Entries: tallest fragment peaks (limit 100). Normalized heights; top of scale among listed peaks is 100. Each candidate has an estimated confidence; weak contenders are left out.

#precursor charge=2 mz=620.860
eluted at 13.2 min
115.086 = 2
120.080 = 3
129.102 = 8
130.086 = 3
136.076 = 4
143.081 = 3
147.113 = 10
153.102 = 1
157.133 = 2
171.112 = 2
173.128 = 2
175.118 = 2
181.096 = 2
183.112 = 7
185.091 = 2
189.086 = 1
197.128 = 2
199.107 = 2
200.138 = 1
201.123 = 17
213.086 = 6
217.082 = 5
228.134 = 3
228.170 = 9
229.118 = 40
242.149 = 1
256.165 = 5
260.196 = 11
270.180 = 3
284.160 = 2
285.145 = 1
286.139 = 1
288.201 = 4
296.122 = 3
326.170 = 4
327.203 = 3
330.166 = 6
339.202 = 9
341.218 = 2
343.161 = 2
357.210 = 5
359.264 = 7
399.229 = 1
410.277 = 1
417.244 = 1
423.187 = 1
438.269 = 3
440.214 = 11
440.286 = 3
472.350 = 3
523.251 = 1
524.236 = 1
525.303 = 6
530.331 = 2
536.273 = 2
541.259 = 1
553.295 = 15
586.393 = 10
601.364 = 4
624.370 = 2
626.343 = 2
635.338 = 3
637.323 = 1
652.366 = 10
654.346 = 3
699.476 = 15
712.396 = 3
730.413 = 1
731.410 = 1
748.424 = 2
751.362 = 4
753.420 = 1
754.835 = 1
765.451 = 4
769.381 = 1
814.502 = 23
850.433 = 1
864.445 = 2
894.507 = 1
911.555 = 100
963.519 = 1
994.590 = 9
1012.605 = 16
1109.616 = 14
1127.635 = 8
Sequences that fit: {"LDTPDINIVLK": "near certain"}
Mods: none | Elemental formula: C56H97N13O18 | Share of listed intensity explained: 76% | Bonds covered: 10 of 10 | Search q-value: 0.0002
Identified fragments: 129.102 y1-H2O | 130.086 y1-NH3 | 147.113 y1 | 171.112 int TP-CO | 181.096 int TP-H2O | 185.091 int PD-CO | 189.086 int DT-CO | 199.107 int TP | 200.138 int IN-CO | 201.123 a2 | 213.086 int PD | 217.082 int DT | 228.134 int IN | 229.118 b2 | 260.196 y2 | 326.170 int PDI | 327.203 int NIV | 330.166 b3 | 341.218 int INI | 343.161 int DIN | 359.264 y3 | 440.214 int PDIN | 440.286 int INIV | 472.350 y4 | 524.236 b5-H2O | 553.295 int PDINI | 586.393 y5 | 637.323 b6-H2O | 652.366 int PDINIV | 699.476 y6 | 751.362 b7-H2O | 814.502 y7 | 864.445 b8-H2O | 911.555 y8 | 963.519 b9-H2O | 994.590 y9-H2O | 1012.605 y9 | 1109.616 y10-H2O | 1127.635 y10

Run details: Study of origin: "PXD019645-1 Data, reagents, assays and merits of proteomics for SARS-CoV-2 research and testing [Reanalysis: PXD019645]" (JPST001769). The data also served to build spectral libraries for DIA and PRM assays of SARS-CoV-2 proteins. Cleaved with trypsin. Run on Orbitrap Fusion Lumos.